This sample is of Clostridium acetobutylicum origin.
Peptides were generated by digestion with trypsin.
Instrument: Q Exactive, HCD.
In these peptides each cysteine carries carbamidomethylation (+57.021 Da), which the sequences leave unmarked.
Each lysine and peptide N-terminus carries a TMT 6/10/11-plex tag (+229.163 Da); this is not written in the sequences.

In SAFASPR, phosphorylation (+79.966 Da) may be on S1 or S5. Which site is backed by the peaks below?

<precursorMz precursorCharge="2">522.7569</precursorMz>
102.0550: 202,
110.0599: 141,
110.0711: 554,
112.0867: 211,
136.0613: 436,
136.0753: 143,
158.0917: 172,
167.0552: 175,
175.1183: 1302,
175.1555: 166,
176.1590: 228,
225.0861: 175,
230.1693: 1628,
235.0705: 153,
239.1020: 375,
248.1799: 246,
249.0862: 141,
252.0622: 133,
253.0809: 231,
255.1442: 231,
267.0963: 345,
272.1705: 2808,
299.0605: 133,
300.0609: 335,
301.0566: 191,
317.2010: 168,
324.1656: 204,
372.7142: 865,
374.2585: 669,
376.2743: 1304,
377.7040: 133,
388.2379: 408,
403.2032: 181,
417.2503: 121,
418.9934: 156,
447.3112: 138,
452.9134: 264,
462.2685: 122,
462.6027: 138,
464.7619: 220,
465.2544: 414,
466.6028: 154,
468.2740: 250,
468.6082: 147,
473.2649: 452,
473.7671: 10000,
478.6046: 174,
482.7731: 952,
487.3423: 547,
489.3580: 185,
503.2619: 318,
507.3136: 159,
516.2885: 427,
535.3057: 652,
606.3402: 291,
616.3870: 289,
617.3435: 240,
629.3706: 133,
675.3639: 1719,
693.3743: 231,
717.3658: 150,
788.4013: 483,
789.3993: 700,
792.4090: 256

Localized to S5: SAFAS(ph)PR. The ions b2 at 388.2379, b3 at 535.3057 and b4 at 606.3402 fit S5 and not S1.

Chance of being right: 99%
Peak assignments:
473.77  p-H3PO4++
272.17  y2
675.36  b5-H3PO4
230.17  tag ion
175.12  y1
535.31  b3
388.24  b2
606.34  b4
255.14  y2-NH3
112.09  Imm-R-NH3
158.09  y1-NH3
317.20  b1
507.31  a3